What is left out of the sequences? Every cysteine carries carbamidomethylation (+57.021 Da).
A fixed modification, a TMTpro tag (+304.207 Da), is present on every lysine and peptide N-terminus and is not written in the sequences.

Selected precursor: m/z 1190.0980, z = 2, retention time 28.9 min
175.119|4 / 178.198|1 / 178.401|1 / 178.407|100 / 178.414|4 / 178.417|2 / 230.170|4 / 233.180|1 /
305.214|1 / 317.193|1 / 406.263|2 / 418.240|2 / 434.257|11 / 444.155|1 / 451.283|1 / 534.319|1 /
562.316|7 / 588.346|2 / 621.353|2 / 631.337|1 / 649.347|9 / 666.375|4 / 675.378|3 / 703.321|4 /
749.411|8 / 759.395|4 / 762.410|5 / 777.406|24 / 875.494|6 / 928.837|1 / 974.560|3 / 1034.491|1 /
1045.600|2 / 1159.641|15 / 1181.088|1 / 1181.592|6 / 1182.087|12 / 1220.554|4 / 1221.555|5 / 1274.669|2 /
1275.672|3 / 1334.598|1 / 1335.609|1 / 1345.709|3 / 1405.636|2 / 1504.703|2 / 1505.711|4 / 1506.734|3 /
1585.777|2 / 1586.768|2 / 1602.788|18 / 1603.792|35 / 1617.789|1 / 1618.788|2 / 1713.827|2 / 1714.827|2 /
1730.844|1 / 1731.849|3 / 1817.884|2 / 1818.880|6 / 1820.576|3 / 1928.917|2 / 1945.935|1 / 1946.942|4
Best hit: EQSQPCADNAVLSSGLTAAR
Estimated confidence: 99%
Modified residues: only the fixed ones | Molecular formula: C91[13C]7H164N28[15N]2O36S | Monoisotopic mass: 2378.1821 Da | Explained intensity: 51% | Bonds covered: 16 of 19 | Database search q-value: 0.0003 | Order not shown by the fragments: P5-C6, G15-L16
Fragment ions: 175.119 is y1; 317.193 is y3; 418.240 is y4; 588.346 is y6; 675.378 is y7; 762.410 is y8; 875.494 is y9; 974.560 is y10; 1045.600 is y11; 1159.641 is y12; 1274.669 is y13; 1345.709 is y14; 1602.788 is y16; 1730.844 is y17; 1817.884 is y18; 1945.935 is y19; 434.257 is b1; 562.316 is b2; 649.347 is b3; 777.406 is b4; 1034.491 is b6; 1220.554 is b8; 1334.598 is b9; 1405.636 is b10; 1504.703 is b11; 1617.789 is b12; 1585.777 is y16-NH3; 1713.827 is y17-NH3; 1928.917 is y19-NH3; 631.337 is b3-H2O; 759.395 is b4-H2O; 406.263 is a1; 534.319 is a2; 621.353 is a3; 749.411 is a4; 1181.088 is p-H2O(2+); 1181.592 is p-NH3(2+); 444.155 is PCAD internal; 305.214 is whole tag; 1182.087 is p-NH3(2+) iso1; 1221.555 is b8 iso1; 1335.609 is b9 iso1; 1586.768 is y16-NH3 iso1; 1618.788 is b12 iso1; 1714.827 is y17-NH3 iso1

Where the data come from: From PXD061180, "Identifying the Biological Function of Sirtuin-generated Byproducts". Sample from Homo sapiens. Digestion was done with trypsin. Fragmentation by HCD; spectra measured on Orbitrap Fusion Lumos.